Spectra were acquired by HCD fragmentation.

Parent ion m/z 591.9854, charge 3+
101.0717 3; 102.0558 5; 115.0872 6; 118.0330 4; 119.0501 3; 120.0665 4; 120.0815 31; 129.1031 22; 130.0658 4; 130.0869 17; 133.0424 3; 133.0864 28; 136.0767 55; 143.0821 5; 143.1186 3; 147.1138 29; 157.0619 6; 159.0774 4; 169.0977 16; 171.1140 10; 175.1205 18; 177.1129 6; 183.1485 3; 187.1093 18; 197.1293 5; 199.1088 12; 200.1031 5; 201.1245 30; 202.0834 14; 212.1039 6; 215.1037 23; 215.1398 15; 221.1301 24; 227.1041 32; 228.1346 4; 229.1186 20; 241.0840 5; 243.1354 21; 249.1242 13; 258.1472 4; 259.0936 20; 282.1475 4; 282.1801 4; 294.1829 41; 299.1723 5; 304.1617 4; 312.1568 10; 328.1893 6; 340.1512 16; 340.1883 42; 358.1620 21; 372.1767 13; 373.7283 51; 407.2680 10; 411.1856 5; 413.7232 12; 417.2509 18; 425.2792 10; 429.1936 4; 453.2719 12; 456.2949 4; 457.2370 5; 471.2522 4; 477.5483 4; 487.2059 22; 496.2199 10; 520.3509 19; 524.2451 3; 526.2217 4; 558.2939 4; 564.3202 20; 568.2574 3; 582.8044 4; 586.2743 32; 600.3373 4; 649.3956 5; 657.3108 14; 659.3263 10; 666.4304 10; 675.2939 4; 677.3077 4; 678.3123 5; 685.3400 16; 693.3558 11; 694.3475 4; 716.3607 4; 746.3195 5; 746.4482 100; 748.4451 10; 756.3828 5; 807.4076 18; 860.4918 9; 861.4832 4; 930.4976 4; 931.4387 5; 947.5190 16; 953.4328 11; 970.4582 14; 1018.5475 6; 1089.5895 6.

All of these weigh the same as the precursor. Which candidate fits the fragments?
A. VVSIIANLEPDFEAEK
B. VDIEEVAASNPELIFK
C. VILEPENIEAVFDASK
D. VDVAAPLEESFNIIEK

Candidate B. Count of matched b and y ions: 2 for A, 16 for B, 1 for C and 2 for D.

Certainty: almost certain
Interpreted peaks: 102.06 = immonium E; 120.08 = immonium F; 129.10 = y1-H2O; 130.09 = y1-NH3; 147.11 = y1; 187.11 = a2; 215.10 = b2; 294.18 = y2; 328.19 = b3; 340.15 = int DIE-H2O; 340.19 = int PEL; 358.16 = int DIE; 372.18 = int IEE; 373.73 = y6^2+; 407.27 = y3; 453.27 = int PELI; 457.24 = b4; 487.21 = int DIEE; 520.35 = y4; 568.26 = b5-H2O; 586.27 = b5; 649.40 = y5; 685.34 = b6; 746.45 = y6; 756.38 = b7; 860.49 = y7; 930.50 = y8-NH3; 947.52 = y8; 1089.59 = y10